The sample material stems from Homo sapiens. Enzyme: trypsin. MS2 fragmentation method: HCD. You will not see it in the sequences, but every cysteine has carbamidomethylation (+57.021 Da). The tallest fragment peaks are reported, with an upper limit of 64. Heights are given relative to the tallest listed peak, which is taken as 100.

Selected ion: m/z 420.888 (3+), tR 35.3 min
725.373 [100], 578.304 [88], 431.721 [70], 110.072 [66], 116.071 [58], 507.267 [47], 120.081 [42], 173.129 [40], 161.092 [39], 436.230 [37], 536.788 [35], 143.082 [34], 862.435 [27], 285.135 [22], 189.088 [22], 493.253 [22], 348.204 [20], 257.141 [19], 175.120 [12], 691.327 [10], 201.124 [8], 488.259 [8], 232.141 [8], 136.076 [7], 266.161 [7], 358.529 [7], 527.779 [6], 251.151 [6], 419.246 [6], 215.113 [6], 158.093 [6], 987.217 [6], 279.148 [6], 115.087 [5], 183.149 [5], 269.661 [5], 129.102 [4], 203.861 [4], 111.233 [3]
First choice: STPLHFAAGFGR (confidence 99%)
Modifications: none | Elemental formula: C58H85N17O15 | Monoisotopic mass: 1259.6411 Da
Peak assignments: Imm-H 110.072, int. AA-CO 115.087, Imm-F 120.081, int. AA 143.082, y1-NH3 158.093, a2 161.092, y1 175.120, b2 189.088, y2-NH3 215.113, y2 232.141, int. LH 251.151, int. HF-CO 257.141, int. HF 285.135, int. PLH 348.204, y8^2+ 431.721, y4 436.230, y9^2+ 488.259, y5 507.267, y10^2+ 536.788, y6 578.304, y7 725.373, y8 862.435